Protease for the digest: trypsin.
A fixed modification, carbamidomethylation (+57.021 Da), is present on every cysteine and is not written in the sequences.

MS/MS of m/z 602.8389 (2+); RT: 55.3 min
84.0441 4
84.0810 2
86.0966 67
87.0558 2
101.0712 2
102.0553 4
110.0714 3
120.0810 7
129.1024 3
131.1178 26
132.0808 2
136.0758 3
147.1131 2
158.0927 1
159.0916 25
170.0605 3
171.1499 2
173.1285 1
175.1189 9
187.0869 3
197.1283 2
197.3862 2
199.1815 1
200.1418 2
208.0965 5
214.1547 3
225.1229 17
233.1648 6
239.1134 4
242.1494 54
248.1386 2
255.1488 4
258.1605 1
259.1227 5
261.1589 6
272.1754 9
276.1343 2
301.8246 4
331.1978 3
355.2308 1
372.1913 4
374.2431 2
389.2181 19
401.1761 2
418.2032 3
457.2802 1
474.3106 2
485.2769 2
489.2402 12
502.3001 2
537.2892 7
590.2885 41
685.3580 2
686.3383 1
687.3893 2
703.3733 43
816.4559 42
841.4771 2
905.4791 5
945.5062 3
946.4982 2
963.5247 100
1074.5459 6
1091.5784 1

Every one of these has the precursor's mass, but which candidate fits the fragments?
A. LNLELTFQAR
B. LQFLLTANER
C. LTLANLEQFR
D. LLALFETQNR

Answer: B, LQFLLTANER.

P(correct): 99%
Annotated peaks: y8 963.5247 | immonium L/I 86.0966 | b2 242.1494 | y6 703.3733 | y7 816.4559 | y5 590.2885 | b3 389.2181 | b2-17 225.1229 | y4 489.2402 | y1 175.1189 | y9-18(2+) 537.2892 | immonium F 120.0810 | internal FL-28 233.1648 | y9-17 1074.5459 | internal FL 261.1589 | b3-17 372.1913 | immonium E 102.0553 | immonium E-18 84.0441 | a2 214.1547 | y8-18 945.5062 | y3 418.2032 | y6-18 685.3580 | b4 502.3001 | immonium N 87.0558 | immonium Q 101.0712 | internal QF 276.1343 | internal QF-28 248.1386 | y3-17 401.1761 | y8-17 946.4982 | b4-17 485.2769 | internal FLL 374.2431 | y9 1091.5784 | y1-17 158.0927